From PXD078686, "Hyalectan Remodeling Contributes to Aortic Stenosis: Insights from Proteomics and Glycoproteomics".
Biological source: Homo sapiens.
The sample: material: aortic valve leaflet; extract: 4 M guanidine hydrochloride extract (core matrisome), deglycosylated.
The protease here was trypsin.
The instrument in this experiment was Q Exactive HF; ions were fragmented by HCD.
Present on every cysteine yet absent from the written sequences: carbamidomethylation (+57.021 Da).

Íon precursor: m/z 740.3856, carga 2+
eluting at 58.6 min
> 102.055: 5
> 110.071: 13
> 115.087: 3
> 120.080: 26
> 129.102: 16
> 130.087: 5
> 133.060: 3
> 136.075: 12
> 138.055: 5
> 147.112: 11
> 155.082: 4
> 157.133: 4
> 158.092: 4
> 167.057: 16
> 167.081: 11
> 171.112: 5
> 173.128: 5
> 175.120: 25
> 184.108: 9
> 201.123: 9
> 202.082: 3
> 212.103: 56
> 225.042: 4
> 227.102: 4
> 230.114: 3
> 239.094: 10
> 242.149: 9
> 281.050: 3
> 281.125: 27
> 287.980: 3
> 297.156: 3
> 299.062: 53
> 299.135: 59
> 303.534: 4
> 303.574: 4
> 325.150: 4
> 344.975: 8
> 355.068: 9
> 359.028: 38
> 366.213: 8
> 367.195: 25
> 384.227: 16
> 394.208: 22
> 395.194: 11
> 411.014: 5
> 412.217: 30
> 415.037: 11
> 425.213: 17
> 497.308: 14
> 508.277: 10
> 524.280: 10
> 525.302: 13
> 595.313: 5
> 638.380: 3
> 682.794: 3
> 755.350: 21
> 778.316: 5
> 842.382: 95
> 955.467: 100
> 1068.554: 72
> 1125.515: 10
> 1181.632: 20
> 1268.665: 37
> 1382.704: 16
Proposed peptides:
1) PNSLLISCAVSYR - 0.99
Modifications: only the fixed ones | Molecular formula: C64H106N18O20S | Theoretical neutral mass: 1478.7551 Da | Mass error: +1.0 ppm | Matched intensity: 68% | Bond coverage: 11 of 12 | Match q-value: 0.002 | Species: Homo sapiens | Measured neutral mass: 1478.757 Da | Termini: one end was not made by the enzyme | Stretches of unproven order: S11-Y12
Marked peaks: 136.075 [imm Y]; 158.092 [y1-NH3]; 171.112 [int. AV]; 173.128 [int. SL-CO]; 175.120 [y1]; 184.108 [a2]; 201.123 [int. SL]; 202.082 [int. NS]; 212.103 [b2]; 281.125 [b3-H2O]; 299.135 [b3]; 384.227 [a4]; 394.208 [b4-H2O]; 395.194 [b4-NH3]; 412.217 [b4]; 425.213 [y3]; 497.308 [a5]; 508.277 [b5-NH3]; 524.280 [y4]; 525.302 [b5]; 595.313 [y5]; 638.380 [b6]; 755.350 [y6]; 842.382 [y7]; 955.467 [y8]; 1068.554 [y9]; 1181.632 [y10]; 1268.665 [y11]; 1382.704 [y12]